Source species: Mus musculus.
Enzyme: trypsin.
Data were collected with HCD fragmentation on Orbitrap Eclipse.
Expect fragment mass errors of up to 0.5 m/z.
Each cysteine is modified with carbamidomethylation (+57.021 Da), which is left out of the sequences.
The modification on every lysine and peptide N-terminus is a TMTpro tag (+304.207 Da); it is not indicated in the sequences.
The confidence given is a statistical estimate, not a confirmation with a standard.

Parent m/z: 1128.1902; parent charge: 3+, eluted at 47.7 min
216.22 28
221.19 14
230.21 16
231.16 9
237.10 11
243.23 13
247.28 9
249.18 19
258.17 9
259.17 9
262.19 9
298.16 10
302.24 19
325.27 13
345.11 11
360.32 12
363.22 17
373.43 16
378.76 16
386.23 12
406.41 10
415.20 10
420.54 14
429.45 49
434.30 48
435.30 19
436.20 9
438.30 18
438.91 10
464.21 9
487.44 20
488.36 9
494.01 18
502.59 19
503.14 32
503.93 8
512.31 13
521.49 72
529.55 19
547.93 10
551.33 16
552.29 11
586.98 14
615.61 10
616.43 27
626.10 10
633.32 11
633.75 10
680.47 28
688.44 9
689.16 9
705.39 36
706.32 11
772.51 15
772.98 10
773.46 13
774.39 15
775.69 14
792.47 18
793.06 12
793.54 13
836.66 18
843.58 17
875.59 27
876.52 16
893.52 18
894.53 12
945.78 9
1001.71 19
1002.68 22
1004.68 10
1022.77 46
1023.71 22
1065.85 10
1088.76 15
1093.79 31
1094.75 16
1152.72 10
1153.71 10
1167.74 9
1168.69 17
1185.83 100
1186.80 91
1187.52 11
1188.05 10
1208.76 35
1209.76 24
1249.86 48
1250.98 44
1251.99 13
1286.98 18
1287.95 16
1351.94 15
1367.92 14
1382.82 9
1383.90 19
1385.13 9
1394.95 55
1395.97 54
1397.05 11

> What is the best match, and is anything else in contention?
ESPSSTEADGELYTFNTPSGTAGVETQM(+15.99)R (99%)

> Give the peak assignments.
521.49 = b2 | 1394.95 = b11 | 1395.97 = b11 isotope | 1249.86 = y12 | 434.30 = b1 | 1022.77 = b7 | 1250.98 = y12 isotope | 705.39 = b4 | 1208.76 = b9 | 1093.79 = b8 | 680.47 = y5 | 875.59 = b6-H2O | 1209.76 = b9 isotope | 1023.71 = b7 isotope | 435.30 = b1 isotope | 792.47 = b5 | 893.52 = b6 | 836.66 = y7 | 1094.75 = b8 isotope | 551.33 = y4 | 876.52 = b6-H2O isotope | 894.53 = b6 isotope | 706.32 = b4 isotope | 406.41 = a1 | 1004.68 = b7-H2O | 1152.72 = y11